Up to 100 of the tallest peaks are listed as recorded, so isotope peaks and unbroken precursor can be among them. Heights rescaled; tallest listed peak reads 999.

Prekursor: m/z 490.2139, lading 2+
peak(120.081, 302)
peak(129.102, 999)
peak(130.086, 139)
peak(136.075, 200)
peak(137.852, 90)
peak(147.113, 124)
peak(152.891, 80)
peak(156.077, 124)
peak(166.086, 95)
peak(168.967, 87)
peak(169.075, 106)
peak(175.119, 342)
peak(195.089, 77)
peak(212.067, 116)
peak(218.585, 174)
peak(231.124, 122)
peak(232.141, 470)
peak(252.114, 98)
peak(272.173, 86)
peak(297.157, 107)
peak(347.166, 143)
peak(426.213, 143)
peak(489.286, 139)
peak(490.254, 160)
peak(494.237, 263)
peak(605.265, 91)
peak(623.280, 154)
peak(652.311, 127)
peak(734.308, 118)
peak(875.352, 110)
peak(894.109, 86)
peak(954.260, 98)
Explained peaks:
imm F	120.081
y1	175.119
b2-NH3	212.067
y2	232.141
y3	347.166
y4	494.237
y5-H2O	605.265
y5	623.280
y6-NH3	734.308
ID: NNQEFDGR
Chance of being right: 99%
PTMs: none | Formula: C39H58N14O16 | Calculated mass: 978.4155 Da | Share of listed intensity explained: 36% | Cleavages seen: 5 of 7 | Specificity: one end was not made by the enzyme | Residues the ladder does not order: N1-Q3

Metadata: The sample: material: conidial surface peptides (trypsin shaving); medium: potato dextrose agar. Proteins were proteolysed with trypsin. Acquisition instrument: Q Exactive HF.